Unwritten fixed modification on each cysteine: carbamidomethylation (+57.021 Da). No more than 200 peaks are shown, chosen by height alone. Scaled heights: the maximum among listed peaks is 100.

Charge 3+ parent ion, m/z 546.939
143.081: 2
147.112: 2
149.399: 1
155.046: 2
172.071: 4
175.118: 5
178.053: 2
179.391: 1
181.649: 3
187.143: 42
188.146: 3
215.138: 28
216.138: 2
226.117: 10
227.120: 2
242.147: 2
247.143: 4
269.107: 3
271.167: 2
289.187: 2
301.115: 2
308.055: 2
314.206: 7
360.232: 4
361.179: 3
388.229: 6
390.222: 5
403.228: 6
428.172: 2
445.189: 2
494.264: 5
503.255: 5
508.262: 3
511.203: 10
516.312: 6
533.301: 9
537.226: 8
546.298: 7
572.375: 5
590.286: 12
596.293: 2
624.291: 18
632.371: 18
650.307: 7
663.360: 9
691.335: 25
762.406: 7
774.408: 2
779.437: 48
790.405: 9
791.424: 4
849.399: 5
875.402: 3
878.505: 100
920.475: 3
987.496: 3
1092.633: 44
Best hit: MHNQIPQVTSDGK[+27.9949]R
Match confidence: 0.90
Theoretical neutral mass: 1637.7944 Da
Cleavages seen: 10 of 13
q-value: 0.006
From protein: ATP-dependent RNA helicase DDX1 (DDX1, Q92499)
Organism: Homo sapiens
Order not shown by the fragments: M1-H2, N3-Q4, G12-K13
Peak identities:
mz,ion
175.118,y1
269.107,b2
361.179,b6++
388.229,y3
503.255,y4
508.262,y9++
511.203,b4
590.286,y5
596.293,a5
624.291,b5
691.335,y6
790.405,y7
849.399,b7

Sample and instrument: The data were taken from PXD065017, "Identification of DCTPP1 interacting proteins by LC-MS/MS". The sample analysed here came from Homo sapiens. Sample conditions: strain: HTR-8/SVneo; material: cell lysate; treatment: anti-HA immunoprecipitation; extract: anti-HA immunoprecipitate, in-gel tryptic digest. Digestion of the proteins employed trypsin. Instrument of acquisition: Orbitrap Eclipse. Where isotope peaks gave a fragment's charge, it was converted to its singly charged m/z.